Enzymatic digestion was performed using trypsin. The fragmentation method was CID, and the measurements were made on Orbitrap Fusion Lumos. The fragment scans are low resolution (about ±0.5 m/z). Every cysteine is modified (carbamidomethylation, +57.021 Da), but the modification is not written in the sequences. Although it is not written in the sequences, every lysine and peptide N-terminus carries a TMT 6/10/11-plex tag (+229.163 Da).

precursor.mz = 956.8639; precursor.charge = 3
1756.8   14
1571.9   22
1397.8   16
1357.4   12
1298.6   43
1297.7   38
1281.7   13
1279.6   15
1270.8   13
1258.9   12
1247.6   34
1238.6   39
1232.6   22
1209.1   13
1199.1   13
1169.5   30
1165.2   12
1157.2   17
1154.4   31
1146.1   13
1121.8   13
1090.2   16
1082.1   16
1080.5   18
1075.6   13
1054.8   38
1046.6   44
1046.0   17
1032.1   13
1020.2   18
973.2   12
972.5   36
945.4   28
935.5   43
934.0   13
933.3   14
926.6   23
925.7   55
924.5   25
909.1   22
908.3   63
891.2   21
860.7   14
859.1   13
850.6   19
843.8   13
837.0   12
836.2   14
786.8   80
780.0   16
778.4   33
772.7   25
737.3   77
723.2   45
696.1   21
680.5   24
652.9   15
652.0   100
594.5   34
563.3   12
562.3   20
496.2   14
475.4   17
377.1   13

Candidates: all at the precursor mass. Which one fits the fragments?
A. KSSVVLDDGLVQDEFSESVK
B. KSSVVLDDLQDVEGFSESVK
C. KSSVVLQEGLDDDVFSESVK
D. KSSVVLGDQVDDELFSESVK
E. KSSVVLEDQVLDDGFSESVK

Chosen: A (KSSVVLDDGLVQDEFSESVK). Match counts for b and y ions: 20 for A, 13 for B, 10 for C, 11 for D and 12 for E.

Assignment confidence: secure, 99%
Peak identities: 475.4 = y2, 562.3 = y3, 778.4 = y5, 925.7 = y6, 1169.5 = y8, 1297.7 = y9, 860.7 = b4, 594.5 = b7 2+, 652.0 = b8 2+, 680.5 = b9 2+, 737.3 = b10 2+, 1571.9 = b11, 786.8 = b11 2+, 850.6 = b12 2+, 908.3 = b13 2+, 972.5 = b14 2+, 1154.4 = b17 2+, 1247.6 = b19 2+, 1279.6 = y9-H2O, 1054.8 = y17 2+ or y7, 926.6 = y6 iso1